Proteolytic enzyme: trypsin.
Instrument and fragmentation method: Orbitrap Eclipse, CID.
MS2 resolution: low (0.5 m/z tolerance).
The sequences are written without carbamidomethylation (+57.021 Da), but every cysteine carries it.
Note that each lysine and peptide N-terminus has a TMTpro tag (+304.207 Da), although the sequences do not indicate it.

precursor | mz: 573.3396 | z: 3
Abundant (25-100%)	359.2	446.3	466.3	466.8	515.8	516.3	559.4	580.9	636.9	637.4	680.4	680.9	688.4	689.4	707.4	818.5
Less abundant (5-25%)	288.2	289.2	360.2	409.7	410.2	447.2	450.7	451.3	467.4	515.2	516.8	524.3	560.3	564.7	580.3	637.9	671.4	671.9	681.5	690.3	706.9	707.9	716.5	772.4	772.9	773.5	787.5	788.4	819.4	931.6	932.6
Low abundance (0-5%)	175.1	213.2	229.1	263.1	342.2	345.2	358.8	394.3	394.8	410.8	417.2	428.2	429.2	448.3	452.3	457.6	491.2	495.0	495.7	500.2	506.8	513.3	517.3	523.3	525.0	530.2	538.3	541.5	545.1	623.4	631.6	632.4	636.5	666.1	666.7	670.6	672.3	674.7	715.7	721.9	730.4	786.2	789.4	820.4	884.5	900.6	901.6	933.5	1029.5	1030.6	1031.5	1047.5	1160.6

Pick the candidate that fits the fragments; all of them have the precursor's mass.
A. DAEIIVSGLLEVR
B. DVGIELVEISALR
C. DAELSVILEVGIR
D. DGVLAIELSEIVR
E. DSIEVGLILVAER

Choice B (DVGIELVEISALR).

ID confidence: 99%
Peak labels: 175.1 -> y1, 288.2 -> y2, 342.2 -> y3-NH3, 359.2 -> y3, 360.2 -> y3+i, 394.3 -> y7^2, 409.7 -> b5^2, 446.3 -> y4, 447.2 -> y4+i, 450.7 -> y8^2, 466.3 -> b6^2, 515.2 -> y9^2, 516.3 -> b7^2, 559.4 -> y5, 560.3 -> y5+i, 580.3 -> b8^2, 637.4 -> b9^2, 671.9 -> b10-H2O^2 or b10-NH3^2, 680.4 -> b10^2, 688.4 -> y6, 706.9 -> b11-H2O^2, 772.9 -> b12^2, 787.5 -> y7, 818.5 -> b5, 819.4 -> b5+i, 900.6 -> y8, 931.6 -> b6, 1030.6 -> b7